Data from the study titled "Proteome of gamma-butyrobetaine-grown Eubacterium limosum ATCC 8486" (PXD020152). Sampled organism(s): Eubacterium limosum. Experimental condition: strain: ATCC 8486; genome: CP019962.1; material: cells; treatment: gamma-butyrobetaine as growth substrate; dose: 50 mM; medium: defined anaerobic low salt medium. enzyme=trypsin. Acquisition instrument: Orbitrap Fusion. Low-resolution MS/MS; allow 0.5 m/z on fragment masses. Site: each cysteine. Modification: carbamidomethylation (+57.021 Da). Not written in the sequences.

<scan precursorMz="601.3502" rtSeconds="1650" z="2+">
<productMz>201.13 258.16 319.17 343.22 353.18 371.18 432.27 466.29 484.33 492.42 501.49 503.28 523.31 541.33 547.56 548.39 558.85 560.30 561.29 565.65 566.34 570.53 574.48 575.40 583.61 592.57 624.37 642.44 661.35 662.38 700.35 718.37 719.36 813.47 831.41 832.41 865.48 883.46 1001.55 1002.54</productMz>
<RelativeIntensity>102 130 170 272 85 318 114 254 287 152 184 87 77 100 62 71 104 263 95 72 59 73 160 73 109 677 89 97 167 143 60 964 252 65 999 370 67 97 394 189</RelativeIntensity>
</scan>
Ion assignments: 319.17 -> y3+ +GSR; 432.27 -> y4+ +I; 503.28 -> y5+ +A; 560.30 -> y6+ +G; 661.35 -> y7+ +T; 718.37 -> y8+ +G; 831.41 -> y9+ +I; 1001.55 -> y11+ +GI; 501.49 -> y11++; 201.13 -> b2+ +TV; 258.16 -> b3+ +G; 371.18 -> b4+ +I; 484.33 -> b5+ +I; 541.33 -> b6+ +G; 642.44 -> b7+ +T; 883.46 -> b10+ +GAI; 700.35 -> y8-H2O+; 813.47 -> y9-H2O+; 492.42 -> y11-H2O++; 353.18 -> b4-H2O+; 466.29 -> b5-H2O+; 523.31 -> b6-H2O+; 624.37 -> b7-H2O+; 865.48 -> b10-H2O+; 343.22 -> a4+; 592.57 -> precursor-H2O++; 561.29 -> y6+ 13C; 719.36 -> y8+ 13C; 832.41 -> y9+ 13C; 1002.54 -> y11+ 13C
Putative peptide: TVGIIGTGAIGSR
Estimated probability: 0.99
Precursor mass error: +2.7 ppm | Cleavages seen: 9 of 12 | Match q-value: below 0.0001 | Precursor neutral mass: 1200.686 Da